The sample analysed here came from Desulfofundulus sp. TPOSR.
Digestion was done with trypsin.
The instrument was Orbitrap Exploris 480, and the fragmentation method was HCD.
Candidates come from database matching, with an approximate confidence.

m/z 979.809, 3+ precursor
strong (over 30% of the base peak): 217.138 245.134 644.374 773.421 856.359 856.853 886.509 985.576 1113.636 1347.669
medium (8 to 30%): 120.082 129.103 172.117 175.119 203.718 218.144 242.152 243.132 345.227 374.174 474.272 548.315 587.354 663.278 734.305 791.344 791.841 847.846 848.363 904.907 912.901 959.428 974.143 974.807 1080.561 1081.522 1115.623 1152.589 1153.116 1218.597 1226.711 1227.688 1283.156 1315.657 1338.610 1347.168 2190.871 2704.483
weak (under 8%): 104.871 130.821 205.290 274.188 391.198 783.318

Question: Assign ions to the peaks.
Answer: 175.119 y1, 217.138 a2, 242.152 internal IQ, 245.134 b2, 274.188 y2, 345.227 y3, 374.174 b3, 474.272 y4, 548.315 y10-18^2, 587.354 y5, 644.374 y6, 663.278 b10^2, 773.421 y7, 783.318 b13-17^2, 791.841 b13^2, 847.846 b14-17^2, 856.359 b14^2, 856.853 b14^2 13C, 886.509 y8, 912.901 b15^2, 974.143 parent-17^3, 985.576 y9, 1080.561 y19^2, 1113.636 y10, 1218.597 y21^2, 1226.711 y11, 1338.610 y23-17^2, 1347.168 y23^2, 1347.669 y23^2 13C

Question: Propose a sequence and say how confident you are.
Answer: {"MLEQEM(+15.99)NNRYGAEEIQVLEGLEAVR": "99%"}

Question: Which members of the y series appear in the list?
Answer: y1, y2, y3, y4, y5, y6, y7, y8, y9, y10, y11, y19, y21 and y23.

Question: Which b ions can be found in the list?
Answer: b2, b3, b10, b13, b14 and b15.

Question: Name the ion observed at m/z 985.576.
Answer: The ion y9 accounts for m/z 985.576: the last 9 residues (VLEGLEAVR), charge 1+.